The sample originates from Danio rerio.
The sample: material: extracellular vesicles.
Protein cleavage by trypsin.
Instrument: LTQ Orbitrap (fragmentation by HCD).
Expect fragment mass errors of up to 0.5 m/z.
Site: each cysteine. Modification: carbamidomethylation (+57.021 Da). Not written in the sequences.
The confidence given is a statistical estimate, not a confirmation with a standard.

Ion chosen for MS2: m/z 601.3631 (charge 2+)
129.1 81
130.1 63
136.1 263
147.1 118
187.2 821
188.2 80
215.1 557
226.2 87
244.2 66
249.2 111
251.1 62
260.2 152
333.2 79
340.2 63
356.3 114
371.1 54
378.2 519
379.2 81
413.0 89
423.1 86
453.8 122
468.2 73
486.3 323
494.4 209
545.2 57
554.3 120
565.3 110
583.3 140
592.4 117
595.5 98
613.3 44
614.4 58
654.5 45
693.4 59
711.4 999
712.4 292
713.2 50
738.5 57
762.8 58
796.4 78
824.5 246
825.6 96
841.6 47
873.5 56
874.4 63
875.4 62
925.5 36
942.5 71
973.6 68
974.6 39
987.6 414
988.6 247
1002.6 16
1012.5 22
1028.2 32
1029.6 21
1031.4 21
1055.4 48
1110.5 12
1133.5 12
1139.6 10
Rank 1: TLYIPKPEIK
Reliability: very high
Mods: none; Calculated monoisotopic mass: 1200.7118 Da; Cleavages seen: 7 of 9; Protein match: Dolichyl-diphosphooligosaccharide--protein glycosyltransferase subunit 2 isoform X1 (rpn2, A0AC58GPH3); Location: 516-525; Species: Danio rerio; Measured neutral mass: 1200.712 Da; Stretches of unproven order: T1-L2, P7-E8
Annotation:
m/z 129.1: y1-H2O
m/z 136.1: Y immonium
m/z 147.1: y1
m/z 187.2: a2
m/z 215.1: b2
m/z 260.2: y2
m/z 356.3: y6++
m/z 378.2: b3
m/z 379.2: b3 iso1
m/z 413.0: y7++
m/z 468.2: y4-H2O
m/z 486.3: y4
m/z 494.4: y8++
m/z 592.4: parent-H2O++
m/z 614.4: y5
m/z 693.4: y6-H2O
m/z 711.4: y6
m/z 712.4: y6 iso1
m/z 796.4: b7-NH3
m/z 824.5: y7
m/z 825.6: y7 iso1
m/z 925.5: b8-NH3
m/z 942.5: b8
m/z 987.6: y8
m/z 988.6: y8 iso1